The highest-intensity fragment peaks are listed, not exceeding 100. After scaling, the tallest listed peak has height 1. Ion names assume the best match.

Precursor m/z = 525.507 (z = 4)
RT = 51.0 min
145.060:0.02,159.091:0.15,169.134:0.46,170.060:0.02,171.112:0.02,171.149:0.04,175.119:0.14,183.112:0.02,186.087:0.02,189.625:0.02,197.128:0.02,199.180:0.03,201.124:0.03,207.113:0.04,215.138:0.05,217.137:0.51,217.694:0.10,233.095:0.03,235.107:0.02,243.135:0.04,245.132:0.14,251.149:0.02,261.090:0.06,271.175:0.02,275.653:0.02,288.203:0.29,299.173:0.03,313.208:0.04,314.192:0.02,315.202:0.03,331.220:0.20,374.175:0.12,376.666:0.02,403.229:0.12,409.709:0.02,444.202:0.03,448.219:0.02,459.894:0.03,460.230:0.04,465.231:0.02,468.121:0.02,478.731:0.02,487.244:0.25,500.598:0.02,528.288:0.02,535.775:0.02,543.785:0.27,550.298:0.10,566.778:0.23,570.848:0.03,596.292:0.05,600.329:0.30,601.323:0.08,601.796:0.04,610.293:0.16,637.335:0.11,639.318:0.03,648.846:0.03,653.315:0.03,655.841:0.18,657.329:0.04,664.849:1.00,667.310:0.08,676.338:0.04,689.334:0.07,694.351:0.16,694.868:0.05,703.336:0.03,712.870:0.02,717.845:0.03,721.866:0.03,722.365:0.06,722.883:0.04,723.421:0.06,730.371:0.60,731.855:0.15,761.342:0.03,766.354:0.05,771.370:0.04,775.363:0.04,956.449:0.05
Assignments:
ion	m/z
b5-H2O	600.329
y2	288.203
b4-H2O	487.244
b9^2+	566.778
y6	694.351
b10^2+	610.293
immonium W	159.091
y1	175.119
y3	403.229
y5	637.335
y4	550.298
b13-H2O^2+	766.354
y6-H2O	676.338
b13^2+	775.363
b11^2+	703.336
y2-NH3	271.175
y4^2+	275.653
ID: YQRGLERNDSWGSFDLR
Confidence in the match: 99%
Competing matches: none close
Modifications: none | Elemental formula: C91H135N29O29 | Cleavages seen: 8 of 16 | Source protein: FMR1-interacting protein NUFIP2 (Nufip2, Q5F2E7) | Organism: Mus musculus | Order not fixed by the main ion series: Y1-D9

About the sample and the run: Sampled organism(s): Mus musculus. Recorded for this sample: strain: NRAS-mutated mouse melanoma cells; material: cultured melanoma cells; medium: HAM F-12 with 10% fetal bovine serum; extract: anti-ARAF immunoprecipitation, on-bead tryptic digest. Cleaved with trypsin. Acquired on Q Exactive HF-X with HCD.